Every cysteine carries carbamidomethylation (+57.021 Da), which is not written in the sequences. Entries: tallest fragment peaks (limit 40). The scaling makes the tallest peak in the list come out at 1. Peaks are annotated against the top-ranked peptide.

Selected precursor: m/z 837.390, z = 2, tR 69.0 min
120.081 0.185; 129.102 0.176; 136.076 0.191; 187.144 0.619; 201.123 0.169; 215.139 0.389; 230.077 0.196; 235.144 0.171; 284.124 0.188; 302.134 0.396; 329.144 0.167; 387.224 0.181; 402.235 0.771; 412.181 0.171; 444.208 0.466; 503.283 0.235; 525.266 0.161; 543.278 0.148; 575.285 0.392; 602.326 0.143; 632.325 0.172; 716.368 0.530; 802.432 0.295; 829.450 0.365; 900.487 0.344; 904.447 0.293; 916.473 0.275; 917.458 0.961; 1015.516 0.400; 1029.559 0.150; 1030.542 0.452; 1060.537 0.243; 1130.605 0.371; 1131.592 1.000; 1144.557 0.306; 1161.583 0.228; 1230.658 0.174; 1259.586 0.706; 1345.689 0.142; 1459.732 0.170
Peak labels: 120.081 immonium F, 136.076 immonium Y, 444.208 y9-NH3 2+, 904.447 y9, 1060.537 y11, 1144.557 y12-NH3, 1161.583 y12
Putative peptide: DSFYTGVTEGNIGSAR
How sure: tentative, 60%
Measured neutral mass: 1672.765 Da
Likely also present: VSDIDEDAINAEINR, charge 2, m/z 837.39; its peaks: 302.134 b3, 602.326 y5, 716.368 y6, 829.450 y7, 900.487 y8, 1015.516 y9, 1259.586 y11

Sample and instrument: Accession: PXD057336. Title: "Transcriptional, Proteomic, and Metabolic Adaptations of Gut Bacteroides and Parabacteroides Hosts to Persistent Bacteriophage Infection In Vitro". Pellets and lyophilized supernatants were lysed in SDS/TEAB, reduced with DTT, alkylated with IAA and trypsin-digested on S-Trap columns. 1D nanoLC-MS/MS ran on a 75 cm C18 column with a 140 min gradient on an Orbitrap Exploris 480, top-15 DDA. The digestion used trypsin. The peptide ions were fragmented by HCD; the mass spectrometer was Orbitrap Exploris 480.